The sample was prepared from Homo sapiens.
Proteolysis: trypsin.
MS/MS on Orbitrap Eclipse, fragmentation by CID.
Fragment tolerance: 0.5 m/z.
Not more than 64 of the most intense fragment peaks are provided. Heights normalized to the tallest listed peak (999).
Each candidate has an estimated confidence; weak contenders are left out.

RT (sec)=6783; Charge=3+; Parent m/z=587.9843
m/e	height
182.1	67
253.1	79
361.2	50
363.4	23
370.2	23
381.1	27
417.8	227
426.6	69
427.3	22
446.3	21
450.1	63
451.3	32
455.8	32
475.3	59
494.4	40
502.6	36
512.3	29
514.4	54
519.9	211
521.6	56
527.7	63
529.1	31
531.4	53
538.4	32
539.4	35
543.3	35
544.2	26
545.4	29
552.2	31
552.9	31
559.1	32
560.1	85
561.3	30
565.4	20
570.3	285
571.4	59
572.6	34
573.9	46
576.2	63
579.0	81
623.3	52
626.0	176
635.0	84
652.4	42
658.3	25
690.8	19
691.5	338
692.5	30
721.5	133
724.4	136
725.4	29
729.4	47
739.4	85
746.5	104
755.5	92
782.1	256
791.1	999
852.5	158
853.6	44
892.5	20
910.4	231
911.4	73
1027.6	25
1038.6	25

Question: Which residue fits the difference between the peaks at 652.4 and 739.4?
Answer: The gap is 87.0, which matches serine (S), residue mass 87.0.

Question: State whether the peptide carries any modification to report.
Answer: Yes, it is modified: a TMTpro tag on the N-terminus.

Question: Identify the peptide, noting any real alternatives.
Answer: [TMTpro]-AYLSIWTELQAY
Posterior probability: 0.99

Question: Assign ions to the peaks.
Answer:
182.1  y1
253.1  y2
381.1  y3
494.4  y4
519.9  b6^2
539.4  b2
570.3  b7^2
623.3  y5
626.0  b8-H2O^2
635.0  b8^2
652.4  b3
691.5  b9^2
721.5  b4-H2O
724.4  y6
725.4  y6 isotope
739.4  b4
746.5  b10-H2O^2
755.5  b10^2
782.1  b11-H2O^2
791.1  b11^2
852.5  b5
853.6  b5 isotope
892.5  y7-H2O
910.4  y7
911.4  y7 isotope
1038.6  b6

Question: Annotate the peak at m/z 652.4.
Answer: Peak at m/z 652.4, assigned b3: the first 3 residues (AYL), charge 1+.

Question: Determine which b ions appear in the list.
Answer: b2, b3, b4, b5, b6, b7, b8, b9, b10 and b11.

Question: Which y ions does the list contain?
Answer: y1, y2, y3, y4, y5, y6 and y7.

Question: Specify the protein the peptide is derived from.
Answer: Adenylyl cyclase-associated protein 1 (CAP1, Q01518), residues 185 to 196.